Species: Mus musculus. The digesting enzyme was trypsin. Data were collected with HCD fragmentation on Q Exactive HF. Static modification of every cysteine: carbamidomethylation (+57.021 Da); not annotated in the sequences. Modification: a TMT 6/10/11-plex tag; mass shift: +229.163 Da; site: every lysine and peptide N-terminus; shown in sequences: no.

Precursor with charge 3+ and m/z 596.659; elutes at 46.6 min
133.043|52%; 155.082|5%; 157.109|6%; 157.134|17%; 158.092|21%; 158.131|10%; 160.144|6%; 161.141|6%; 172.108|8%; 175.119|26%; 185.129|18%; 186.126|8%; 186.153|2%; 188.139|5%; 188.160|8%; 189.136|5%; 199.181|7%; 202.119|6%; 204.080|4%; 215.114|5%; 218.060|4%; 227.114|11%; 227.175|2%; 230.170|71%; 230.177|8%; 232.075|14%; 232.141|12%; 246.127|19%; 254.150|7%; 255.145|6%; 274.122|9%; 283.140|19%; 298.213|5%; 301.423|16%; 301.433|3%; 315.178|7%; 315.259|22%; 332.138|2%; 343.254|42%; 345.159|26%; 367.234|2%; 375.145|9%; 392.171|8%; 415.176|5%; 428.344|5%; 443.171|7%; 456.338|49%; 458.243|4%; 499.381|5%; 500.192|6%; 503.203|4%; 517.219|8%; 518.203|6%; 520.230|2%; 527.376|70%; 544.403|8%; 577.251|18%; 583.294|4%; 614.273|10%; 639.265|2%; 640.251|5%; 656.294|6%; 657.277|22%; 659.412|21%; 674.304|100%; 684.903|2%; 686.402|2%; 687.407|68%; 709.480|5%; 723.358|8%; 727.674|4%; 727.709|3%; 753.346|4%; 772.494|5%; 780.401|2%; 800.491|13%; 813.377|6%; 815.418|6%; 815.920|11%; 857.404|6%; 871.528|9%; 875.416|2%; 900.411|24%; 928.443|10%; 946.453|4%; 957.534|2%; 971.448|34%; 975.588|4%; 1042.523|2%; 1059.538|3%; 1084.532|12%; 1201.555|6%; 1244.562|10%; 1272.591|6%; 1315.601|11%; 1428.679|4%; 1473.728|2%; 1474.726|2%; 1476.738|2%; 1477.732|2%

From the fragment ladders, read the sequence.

For precursor m/z 596.659 and charge 3+: neutral mass 1786.955 Da.

y ladder, starting at 19.018 for water plus a proton, read from the C-terminus:
y1 175.119: +156.101 = R
y2 232.141: +57.022 = G
y3 392.171: +160.030 = C(+57.02)
y4 520.230: +128.059 = Q
y5 577.251: +57.021 = G
y6 674.304: +97.053 = P
From: last y ion; to: whole peptide (MH+); difference: 1113.66 = a stretch that the mass alone does not identify

With a proton (1.007) as the starting point, the b ladder from the N-terminus reads:
b1 343.254: +342.247 = L/I with the terminal +229.16
b2 456.338: +113.084 = L/I
b3 527.376: +71.038 = A
b4 687.407: +160.031 = C(+57.02)
b5 800.491: +113.084 = L/I
b6 871.528: +71.037 = A

Joining the ladders at b 871.528 and y 674.304: 243.14 = a gap that may be R + S (this step gives no order)

What the steps support is LLACLA[243.14]PGQCGR; they leave the rest open. L is written for L/I.

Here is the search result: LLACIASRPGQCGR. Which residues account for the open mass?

243.14: SR, 243.133 by calculation
The whole peptide comes to 1786.950 Da, against 1786.955 measured.

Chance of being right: 99%
Ions assigned: 133.04 (imm. C(cam)), 155.08 (internal-PG), 157.11 (y1-H2O), 157.13 (internal-LA-CO), 158.09 (y1-NH3), 175.12 (y1), 185.13 (internal-LA), 204.08 (internal-AC-CO), 215.11 (y2-NH3), 218.06 (internal-CG), 230.17 (intact tag), 232.08 (internal-AC), 232.14 (y2), 246.13 (internal-CI-CO), 274.12 (internal-CI), 283.14 (internal-PGQ), 315.18 (internal-ASR), 315.26 (a1), 343.25 (b1), 345.16 (internal-LAC), 375.15 (y3-NH3), 392.17 (y3), 428.34 (a2), 443.17 (internal-PGQC), 456.34 (b2), 458.24 (internal-LACI), 499.38 (a3), 500.19 (internal-PGQCG), 503.20 (y4-NH3), 520.23 (y4), 527.38 (b3), 577.25 (y5), 657.28 (y6-NH3), 659.41 (a4), 674.30 (y6), 687.41 (b4), 723.36 (y13++), 772.49 (a5), 800.49 (b5), 813.38 (y7-NH3), 871.53 (b6), 900.41 (y8-NH3), 971.45 (y9-NH3), 1084.53 (y10-NH3), 1244.56 (y11-NH3), 1315.60 (y12-NH3), 1428.68 (y13-NH3)